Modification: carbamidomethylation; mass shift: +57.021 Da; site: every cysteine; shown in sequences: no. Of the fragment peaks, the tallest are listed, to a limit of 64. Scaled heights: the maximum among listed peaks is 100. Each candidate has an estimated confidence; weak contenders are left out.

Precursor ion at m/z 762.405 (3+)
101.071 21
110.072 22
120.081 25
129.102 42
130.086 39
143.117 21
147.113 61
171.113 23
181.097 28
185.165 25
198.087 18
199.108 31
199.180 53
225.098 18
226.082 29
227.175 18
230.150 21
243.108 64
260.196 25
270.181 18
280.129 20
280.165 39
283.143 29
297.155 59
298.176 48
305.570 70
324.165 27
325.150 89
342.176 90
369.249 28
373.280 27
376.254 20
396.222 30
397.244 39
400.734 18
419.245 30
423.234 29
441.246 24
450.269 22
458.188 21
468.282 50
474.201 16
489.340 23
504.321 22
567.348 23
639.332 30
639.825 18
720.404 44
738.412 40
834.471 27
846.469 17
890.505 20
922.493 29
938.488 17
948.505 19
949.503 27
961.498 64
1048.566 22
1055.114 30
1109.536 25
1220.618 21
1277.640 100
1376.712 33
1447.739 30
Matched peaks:
| m/z | ion |
|---|---|
| 101.071 | a1 |
| 225.098 | b2-H2O |
| 226.082 | b2-NH3 |
| 243.108 | b2 |
| 260.196 | y2 |
| 270.181 | int(VVA) |
| 280.165 | int(VPT-H2O) |
| 298.176 | int(VPT) |
| 324.165 | b3-H2O |
| 325.150 | b3-NH3 |
| 342.176 | b3 |
| 369.249 | int(VVAV) |
| 397.244 | int(VVPT) |
| 423.234 | b4-H2O |
| 441.246 | b4 |
| 468.282 | int(PTVVA) |
| 567.348 | int(PTVVAV) |
| 720.404 | b7-H2O |
| 738.412 | b7 |
| 890.505 | b9-H2O |
Plausible peptides:
1. QNVVPTVVAVGGDVDM[Oxidation]DVLTKI [0.90]
Modified residues: oxidation on M16; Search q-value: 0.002; From protein: Collagen alpha-2(VI) chain (Col6a2, Q02788); Protein's organism: Mus musculus; Neutral mass: 2284.193 Da; Order taken from the database: Q1-N2, P5-V7, V8-T20, K21-I22

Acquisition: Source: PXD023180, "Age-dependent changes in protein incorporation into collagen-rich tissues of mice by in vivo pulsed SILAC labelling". Sample: Mus musculus. Protein digestion was performed with trypsin. The peptide ions were fragmented by HCD.